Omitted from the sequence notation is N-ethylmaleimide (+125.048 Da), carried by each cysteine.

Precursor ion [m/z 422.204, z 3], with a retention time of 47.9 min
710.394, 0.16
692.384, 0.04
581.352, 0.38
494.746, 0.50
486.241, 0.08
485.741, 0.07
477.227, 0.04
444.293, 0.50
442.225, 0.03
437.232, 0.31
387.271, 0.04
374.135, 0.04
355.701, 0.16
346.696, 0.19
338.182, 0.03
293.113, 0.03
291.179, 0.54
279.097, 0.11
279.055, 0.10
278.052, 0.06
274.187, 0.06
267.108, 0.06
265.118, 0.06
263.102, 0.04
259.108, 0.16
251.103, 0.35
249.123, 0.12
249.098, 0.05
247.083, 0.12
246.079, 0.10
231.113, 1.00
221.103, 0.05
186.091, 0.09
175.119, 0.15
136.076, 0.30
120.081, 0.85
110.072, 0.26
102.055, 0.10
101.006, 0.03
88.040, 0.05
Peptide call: EFDYEHGLVR
P(correct): 0.99
Modifications: none; Formula: C57H81N15O18; Calculated mass: 1263.5884 Da; Protein: Vitellogenin-6 (vit-6, P18948); Residues: 124-133; Cleavage: one end was not made by the enzyme; Stretches of unproven order: E1-F2
Peak labels:
| m/z | ion |
|---|---|
| 88.040 | imm(D) |
| 102.055 | a1 |
| 110.072 | imm(H) |
| 120.081 | imm(F) |
| 136.076 | imm(Y) |
| 175.119 | y1 |
| 249.098 | internal EH-H2O |
| 249.123 | a2 |
| 251.103 | internal DY-CO |
| 259.108 | b2-H2O |
| 263.102 | internal FD |
| 265.118 | internal YE-CO |
| 267.108 | internal EH |
| 274.187 | y2 |
| 279.097 | internal DY |
| 291.179 | y5++ |
| 293.113 | internal YE |
| 346.696 | y6-H2O++ |
| 355.701 | y6++ |
| 374.135 | b3-H2O |
| 387.271 | y3 |
| 437.232 | y7++ |
| 444.293 | y4 |
| 485.741 | y8-H2O++ |
| 486.241 | y8-H2O++ 13C |
| 494.746 | y8++ |
| 581.352 | y5 |
| 692.384 | y6-H2O |
| 710.394 | y6 |

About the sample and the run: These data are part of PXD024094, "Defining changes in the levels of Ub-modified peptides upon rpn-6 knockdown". The sample under study is from Caenorhabditis elegans. The digesting enzyme was trypsin. Instrument used: Q Exactive HF. Fragmentation used: HCD.